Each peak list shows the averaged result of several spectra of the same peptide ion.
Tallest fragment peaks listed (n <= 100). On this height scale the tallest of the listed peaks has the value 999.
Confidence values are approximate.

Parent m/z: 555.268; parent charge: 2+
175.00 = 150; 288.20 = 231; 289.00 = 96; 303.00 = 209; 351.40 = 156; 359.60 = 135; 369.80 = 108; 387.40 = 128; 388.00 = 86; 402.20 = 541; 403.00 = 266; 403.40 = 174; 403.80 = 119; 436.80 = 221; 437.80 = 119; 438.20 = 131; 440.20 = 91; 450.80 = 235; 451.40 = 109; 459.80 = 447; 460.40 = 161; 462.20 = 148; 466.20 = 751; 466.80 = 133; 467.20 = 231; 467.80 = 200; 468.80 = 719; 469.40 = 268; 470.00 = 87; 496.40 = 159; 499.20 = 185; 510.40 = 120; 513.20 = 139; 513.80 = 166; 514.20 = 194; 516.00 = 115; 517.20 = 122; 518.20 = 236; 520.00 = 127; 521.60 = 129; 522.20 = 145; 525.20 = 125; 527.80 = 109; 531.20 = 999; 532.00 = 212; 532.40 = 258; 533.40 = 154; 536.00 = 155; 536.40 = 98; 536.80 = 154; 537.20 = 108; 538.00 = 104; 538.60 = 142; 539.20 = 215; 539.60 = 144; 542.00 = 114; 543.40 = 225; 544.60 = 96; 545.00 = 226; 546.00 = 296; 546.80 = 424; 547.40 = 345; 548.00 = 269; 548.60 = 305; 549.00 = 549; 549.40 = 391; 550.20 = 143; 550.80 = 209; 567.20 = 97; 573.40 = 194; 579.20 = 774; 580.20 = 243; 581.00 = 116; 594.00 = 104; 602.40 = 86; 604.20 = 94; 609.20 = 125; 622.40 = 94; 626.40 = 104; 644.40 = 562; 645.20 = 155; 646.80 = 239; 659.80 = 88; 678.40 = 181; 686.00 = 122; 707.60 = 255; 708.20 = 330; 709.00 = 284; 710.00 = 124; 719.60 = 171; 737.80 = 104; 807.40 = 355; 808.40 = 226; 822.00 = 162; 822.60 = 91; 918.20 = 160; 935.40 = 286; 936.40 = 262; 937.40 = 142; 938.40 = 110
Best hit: (ac)-MEYLENIR
Probability correct: 99%
Alternative assignments: none in contention
Formula: C48H76N12O16S | Explained intensity: 34%
Labelled peaks:
175.00 → y1
288.20 → y2
402.20 → y3
531.20 → y4
644.40 → y5
807.40 → y6
936.40 → y7
468.80 → y7^2
303.00 → b2
466.20 → b3
579.20 → b4
708.20 → b5
935.40 → b7
513.20 → y4-H2O
514.20 → y4-NH3
438.20 → a3
580.20 → b4 iso1
808.40 → y6 iso1
937.40 → y7 iso1

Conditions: Sample from Danio rerio. Which fragmentation method? CID. Low-resolution MS/MS; allow 0.5 m/z on fragment masses.